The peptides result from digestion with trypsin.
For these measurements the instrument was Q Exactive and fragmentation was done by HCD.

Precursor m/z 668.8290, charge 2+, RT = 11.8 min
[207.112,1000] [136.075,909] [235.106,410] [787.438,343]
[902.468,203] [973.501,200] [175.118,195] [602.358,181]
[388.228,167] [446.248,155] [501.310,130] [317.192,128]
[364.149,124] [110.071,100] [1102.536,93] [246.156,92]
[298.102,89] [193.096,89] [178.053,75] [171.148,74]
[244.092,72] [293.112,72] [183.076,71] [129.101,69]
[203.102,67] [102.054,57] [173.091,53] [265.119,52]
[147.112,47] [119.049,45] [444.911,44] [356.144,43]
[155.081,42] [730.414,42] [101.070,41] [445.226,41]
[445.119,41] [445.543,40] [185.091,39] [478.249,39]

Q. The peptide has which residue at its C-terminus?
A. That is arginine (R).

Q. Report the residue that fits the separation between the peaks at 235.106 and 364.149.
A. The residue matching the gap of 129.043 is glutamate (E), residue mass 129.043.

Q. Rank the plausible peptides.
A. AYEADGQTLAAAR (confidence 0.99)

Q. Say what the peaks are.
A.
m/z 207.112: a2+
m/z 136.075: imm Y
m/z 235.106: b2+
m/z 787.438: y8+
m/z 902.468: y9+
m/z 973.501: y10+
m/z 175.118: y1+
m/z 602.358: y6+
m/z 388.228: y4+
m/z 501.310: y5+
m/z 317.192: y3+
m/z 364.149: b3+
m/z 1102.536: y11+
m/z 246.156: y2+
m/z 244.092: int. ADG
m/z 293.112: int. YE
m/z 102.054: imm E
m/z 265.119: int. YE-CO
m/z 730.414: y7+
m/z 101.070: imm Q
m/z 478.249: y10-H2O++

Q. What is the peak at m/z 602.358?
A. The ion at m/z 602.358 is y6+, corresponding to the last 6 residues (TLAAAR), charge 1+.